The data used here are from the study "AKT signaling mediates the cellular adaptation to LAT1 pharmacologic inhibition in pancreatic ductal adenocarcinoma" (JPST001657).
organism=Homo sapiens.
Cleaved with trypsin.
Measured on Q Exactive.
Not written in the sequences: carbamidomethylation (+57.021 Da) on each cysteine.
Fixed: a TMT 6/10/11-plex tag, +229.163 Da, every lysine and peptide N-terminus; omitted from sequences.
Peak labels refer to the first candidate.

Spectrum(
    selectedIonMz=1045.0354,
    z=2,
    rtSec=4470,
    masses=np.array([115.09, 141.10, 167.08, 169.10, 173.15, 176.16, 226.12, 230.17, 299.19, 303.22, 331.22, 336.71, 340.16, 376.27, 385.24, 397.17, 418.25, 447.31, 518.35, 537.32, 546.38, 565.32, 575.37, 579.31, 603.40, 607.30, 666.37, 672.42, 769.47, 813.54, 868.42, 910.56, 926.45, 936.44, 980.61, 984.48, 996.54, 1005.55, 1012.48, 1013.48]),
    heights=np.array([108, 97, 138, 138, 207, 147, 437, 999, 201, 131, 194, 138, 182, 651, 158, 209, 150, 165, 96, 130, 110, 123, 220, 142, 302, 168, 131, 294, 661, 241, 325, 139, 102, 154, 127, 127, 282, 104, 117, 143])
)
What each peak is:
- 230.17: tag ion
- 376.27: y1
- 868.42: b6
- 603.40: y4
- 813.54: y6
- 331.22: b1
- 418.25: b2
- 1013.48: b8 isotope
- 666.37: b4
- 303.22: a1
- 537.32: a3
- 984.48: a8
- 565.32: b3
- 1012.48: b8
- 546.38: y3
Assignment: TSFTSDGSPS[+79.9663]PLGGIK
Chance of being right: 0.95
Monoisotopic mass: 2088.0546 Da; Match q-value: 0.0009; Protein: 5'-3' exoribonuclease 2 (XRN2, Q9H0D6); Cleavage: one end was not made by the enzyme